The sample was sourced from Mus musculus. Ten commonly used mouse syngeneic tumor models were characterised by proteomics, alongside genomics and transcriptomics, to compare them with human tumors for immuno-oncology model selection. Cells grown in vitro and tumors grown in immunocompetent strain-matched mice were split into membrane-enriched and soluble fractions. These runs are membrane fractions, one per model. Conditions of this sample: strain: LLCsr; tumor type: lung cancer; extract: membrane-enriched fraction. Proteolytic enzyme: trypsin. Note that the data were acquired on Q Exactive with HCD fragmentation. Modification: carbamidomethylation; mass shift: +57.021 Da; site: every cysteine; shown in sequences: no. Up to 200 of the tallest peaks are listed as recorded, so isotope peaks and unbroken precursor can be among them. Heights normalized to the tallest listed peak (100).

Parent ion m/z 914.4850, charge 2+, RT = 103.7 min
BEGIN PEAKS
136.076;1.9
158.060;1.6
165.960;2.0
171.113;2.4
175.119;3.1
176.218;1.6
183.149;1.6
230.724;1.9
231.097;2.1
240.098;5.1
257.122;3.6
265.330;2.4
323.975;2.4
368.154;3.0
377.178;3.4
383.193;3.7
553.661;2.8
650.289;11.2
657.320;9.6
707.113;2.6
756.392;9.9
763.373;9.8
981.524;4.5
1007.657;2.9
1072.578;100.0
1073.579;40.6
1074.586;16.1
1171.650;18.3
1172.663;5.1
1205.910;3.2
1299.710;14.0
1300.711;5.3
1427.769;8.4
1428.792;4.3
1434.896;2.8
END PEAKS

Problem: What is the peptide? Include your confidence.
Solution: VATEQQVPLVLWSSDR (confident, 99%)

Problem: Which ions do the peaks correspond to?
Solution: {"171.11": "b2", "175.12": "y1", "231.10": "TE internal", "257.12": "QQ internal", "377.18": "y3", "383.19": "b4-H2O", "650.29": "y5", "657.32": "b6", "756.39": "b7", "763.37": "y6", "1072.58": "y9", "1073.58": "y9 13C", "1074.59": "y9 13C2", "1171.65": "y10", "1172.66": "y10 13C", "1299.71": "y11", "1300.71": "y11 13C", "1427.77": "y12"}

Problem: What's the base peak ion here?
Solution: Peak m/z 1072.578 -> y9: the last 9 residues (PLVLWSSDR), charge 1+.

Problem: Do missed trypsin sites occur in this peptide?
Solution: None were missed.

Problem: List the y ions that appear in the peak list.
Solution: y1, y3, y5, y6, y9, y10, y11 and y12.